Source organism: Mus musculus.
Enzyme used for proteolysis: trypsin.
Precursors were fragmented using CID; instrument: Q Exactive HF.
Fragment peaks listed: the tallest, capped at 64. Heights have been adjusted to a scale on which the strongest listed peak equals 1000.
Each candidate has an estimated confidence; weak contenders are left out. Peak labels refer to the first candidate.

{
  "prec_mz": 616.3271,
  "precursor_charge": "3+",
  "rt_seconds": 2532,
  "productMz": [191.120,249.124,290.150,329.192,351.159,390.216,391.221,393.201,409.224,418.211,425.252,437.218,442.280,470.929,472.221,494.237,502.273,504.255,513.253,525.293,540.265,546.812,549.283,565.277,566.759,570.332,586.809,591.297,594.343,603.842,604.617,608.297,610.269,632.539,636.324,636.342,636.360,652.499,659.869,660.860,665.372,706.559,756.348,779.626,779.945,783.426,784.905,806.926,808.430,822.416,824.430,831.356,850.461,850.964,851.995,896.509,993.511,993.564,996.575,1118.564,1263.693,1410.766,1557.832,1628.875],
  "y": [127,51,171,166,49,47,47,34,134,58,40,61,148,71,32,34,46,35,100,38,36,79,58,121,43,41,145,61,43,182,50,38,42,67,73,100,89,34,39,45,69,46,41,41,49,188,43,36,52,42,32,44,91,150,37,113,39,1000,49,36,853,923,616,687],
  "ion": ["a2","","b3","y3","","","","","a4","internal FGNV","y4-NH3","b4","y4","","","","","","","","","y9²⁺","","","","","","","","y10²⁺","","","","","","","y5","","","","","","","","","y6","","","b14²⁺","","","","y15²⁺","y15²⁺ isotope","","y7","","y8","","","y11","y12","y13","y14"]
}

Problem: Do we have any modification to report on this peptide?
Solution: Yes, this peptide has carbamidomethylation on H12.

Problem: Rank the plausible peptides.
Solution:
1. FAAFFGNVPIFH[Carbamidomethyl]IPGR (confidence 90%)

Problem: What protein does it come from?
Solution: Pre-mRNA-splicing factor ATP-dependent RNA helicase PRP16 (Dhx38, Q80X98), residues 693 to 708 (not unique: other genes encoding it, 1).

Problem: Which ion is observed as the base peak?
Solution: The ion y8 gives the peak at m/z 993.564; it corresponds to the last 8 residues (PIFHIPGR), charge 1+.

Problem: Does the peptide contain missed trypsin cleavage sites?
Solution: It has none.

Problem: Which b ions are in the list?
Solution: b3, b4 and b14.